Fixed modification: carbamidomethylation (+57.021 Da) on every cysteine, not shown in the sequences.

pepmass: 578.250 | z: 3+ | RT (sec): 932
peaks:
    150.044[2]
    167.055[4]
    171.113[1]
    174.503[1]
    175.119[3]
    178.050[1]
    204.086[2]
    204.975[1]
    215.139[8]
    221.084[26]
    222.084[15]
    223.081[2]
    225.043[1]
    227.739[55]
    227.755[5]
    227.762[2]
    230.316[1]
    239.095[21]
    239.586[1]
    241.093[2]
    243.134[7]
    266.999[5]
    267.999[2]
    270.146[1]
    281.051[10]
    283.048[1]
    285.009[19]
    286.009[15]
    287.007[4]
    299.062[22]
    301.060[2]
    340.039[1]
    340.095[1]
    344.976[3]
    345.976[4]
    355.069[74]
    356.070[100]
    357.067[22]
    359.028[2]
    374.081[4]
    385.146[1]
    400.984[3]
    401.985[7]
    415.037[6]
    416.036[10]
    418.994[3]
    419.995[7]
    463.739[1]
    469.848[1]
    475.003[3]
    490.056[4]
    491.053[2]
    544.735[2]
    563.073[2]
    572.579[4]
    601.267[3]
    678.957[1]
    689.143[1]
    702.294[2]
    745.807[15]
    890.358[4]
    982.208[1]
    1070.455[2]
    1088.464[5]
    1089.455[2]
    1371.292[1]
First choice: LESGGSNPTSSDSHSDR
Chance of being right: 0.90
Alternative assignments: none in contention
PTMs: none
Elemental formula: C66H105N23O32
Theoretical neutral mass: 1731.7296 Da
Matched intensity: 10%
Neutral mass: 1731.728 Da
Ions assigned: 745.807 [y15^2], 215.139 [a2], 243.134 [b2], 1088.464 [y10], 572.579 [p-NH3^3], 890.358 [y8], 175.119 [y1], 601.267 [y5], 544.735 [y10^2], 702.294 [y14^2], 1070.455 [y10-H2O]

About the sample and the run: Enzyme: trypsin. Peptide fragmentation: HCD.